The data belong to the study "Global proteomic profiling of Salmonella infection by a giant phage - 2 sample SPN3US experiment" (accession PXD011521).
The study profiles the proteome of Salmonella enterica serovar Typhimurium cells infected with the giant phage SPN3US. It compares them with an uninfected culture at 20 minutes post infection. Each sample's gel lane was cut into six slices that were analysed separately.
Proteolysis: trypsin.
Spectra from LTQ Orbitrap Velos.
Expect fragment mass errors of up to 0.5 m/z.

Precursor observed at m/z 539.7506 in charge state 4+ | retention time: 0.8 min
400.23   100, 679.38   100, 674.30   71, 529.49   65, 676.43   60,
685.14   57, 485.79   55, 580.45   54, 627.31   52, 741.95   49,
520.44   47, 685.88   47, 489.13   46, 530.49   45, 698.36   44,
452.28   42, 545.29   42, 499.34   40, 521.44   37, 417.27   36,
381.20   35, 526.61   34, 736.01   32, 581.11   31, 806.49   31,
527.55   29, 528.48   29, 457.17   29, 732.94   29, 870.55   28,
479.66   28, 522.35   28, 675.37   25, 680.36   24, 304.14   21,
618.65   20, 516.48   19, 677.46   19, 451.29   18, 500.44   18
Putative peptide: M(+31.99)NELMAHHTGQSLEQIER (possible, 60%); alternatively MNELM(+31.99)AHHTGQSLEQIER (unlikely, 25%)
Peaks accounted for, assuming the first:
304.14 → y2
417.27 → y3
545.29 → y4
581.11 → y10²⁺
618.65 → b16³⁺
627.31 → y16³⁺
674.30 → y5
675.37 → y5 M+1
685.14 → b12²⁺
732.94 → b13-H2O²⁺
741.95 → b13²⁺
806.49 → b14²⁺
870.55 → b15²⁺